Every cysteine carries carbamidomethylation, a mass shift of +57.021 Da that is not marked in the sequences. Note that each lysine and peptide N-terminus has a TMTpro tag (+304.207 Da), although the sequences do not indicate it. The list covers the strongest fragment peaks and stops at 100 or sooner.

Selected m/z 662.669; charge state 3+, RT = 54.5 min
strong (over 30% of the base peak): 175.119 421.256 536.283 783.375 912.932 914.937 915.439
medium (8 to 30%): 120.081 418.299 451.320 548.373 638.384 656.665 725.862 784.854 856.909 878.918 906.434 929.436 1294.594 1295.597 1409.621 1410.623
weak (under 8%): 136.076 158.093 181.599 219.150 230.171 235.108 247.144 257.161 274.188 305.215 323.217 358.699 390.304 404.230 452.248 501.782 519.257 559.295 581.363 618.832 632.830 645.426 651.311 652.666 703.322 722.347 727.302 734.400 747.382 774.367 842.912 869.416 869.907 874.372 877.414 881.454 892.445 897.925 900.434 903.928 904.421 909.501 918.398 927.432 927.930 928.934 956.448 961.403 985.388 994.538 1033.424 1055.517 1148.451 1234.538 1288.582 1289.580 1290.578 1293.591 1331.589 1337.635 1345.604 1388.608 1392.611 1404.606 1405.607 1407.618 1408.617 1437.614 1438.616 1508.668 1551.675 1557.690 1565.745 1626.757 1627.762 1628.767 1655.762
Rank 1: unknown

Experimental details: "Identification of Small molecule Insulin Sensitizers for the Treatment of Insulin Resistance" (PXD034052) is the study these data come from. Source organism: Mus musculus. Conditions of this sample: multiplex: pooled TMTpro-16plex channels of mixed experimental conditions. enzyme=trypsin. Tandem mass spectra were obtained on Orbitrap Eclipse by means of HCD fragmentation.